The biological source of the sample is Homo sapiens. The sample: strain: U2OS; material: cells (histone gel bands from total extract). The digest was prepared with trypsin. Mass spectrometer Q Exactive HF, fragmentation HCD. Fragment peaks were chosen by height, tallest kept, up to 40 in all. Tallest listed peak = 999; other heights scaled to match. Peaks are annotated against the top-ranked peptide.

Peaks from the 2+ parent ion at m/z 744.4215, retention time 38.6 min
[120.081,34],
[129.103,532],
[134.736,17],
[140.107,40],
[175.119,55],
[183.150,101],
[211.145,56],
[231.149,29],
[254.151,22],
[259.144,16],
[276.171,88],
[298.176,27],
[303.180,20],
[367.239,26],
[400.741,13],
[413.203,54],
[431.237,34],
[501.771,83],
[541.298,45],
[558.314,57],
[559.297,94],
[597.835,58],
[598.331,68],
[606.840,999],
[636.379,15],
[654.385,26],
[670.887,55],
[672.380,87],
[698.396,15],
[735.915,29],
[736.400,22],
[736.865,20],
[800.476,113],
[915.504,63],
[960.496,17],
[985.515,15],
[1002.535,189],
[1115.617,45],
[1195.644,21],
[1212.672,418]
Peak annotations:
immonium F	120.081
y1+	175.119
internal PL-CO	183.150
internal PL	211.145
b2-NH3+	259.144
b2+	276.171
internal PLS	298.176
y2+	303.180
y6++	400.741
internal PLSD	413.203
y3+	431.237
y8++	501.771
internal PLSDK	541.298
y9++	558.314
y4+	559.297
y10-H2O++	597.835
y10-NH3++	598.331
y10++	606.840
internal PLSDKI	654.385
y11++	670.887
y5+	672.380
precursor-NH3++	735.915
y6+	800.476
y7+	915.504
y8-NH3+	985.515
y8+	1002.535
y9+	1115.617
y10-NH3+	1195.644
y10+	1212.672
Assignment: FKPLSDKIQQQR (prob. 99%)
Modifications: none
Monoisotopic mass: 1486.8256 Da
Share of listed intensity explained: 80%
Bonds covered: 11 of 11
From protein: Replication factor C subunit 4 (RFC4, P35249)
Residues: 199-210
Neutral mass: 1486.828 Da
Order not shown by the fragments: none